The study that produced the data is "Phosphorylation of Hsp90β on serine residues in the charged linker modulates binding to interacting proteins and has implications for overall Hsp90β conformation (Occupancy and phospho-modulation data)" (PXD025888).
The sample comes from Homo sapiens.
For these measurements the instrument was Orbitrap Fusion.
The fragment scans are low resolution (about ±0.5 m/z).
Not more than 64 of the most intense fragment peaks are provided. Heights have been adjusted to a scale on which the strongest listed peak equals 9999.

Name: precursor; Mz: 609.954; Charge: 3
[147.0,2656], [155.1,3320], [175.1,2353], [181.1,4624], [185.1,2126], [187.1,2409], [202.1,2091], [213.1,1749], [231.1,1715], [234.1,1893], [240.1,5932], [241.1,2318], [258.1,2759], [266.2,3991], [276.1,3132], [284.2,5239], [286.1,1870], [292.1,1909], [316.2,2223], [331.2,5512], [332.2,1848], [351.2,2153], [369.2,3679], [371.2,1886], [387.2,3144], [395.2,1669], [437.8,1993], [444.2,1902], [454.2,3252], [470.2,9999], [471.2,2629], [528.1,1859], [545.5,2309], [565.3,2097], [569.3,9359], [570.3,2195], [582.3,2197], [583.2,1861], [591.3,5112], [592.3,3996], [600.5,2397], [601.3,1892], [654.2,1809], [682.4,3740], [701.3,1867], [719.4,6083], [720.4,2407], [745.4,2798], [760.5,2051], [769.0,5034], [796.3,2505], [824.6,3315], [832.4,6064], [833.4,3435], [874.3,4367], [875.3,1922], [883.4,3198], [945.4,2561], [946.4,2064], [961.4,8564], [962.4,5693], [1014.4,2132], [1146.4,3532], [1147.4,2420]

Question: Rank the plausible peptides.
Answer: YQGR(+10)DDEASNLVGEEK(+8)
Confidence: 0.99

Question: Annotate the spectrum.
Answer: 155.1 -> y1, 284.2 -> y2, 470.2 -> y4, 569.3 -> y5, 682.4 -> y6, 796.3 -> y7, 883.4 -> y8, 769.0 -> y14++, 292.1 -> b2, 175.1 -> b3++, 258.1 -> b4++, 745.4 -> b6, 874.3 -> b7, 437.8 -> b7++, 945.4 -> b8, 1146.4 -> b10, 395.2 -> y3-H2O, 331.2 -> b3-H2O, 1014.4 -> b9-H2O, 471.2 -> y4 13C, 570.3 -> y5 13C, 875.3 -> b7 13C, 1147.4 -> b10 13C

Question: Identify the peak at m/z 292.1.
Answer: Ion: b2. m/z: 292.1. Corresponds to the first 2 residues (YQ), charge 1+.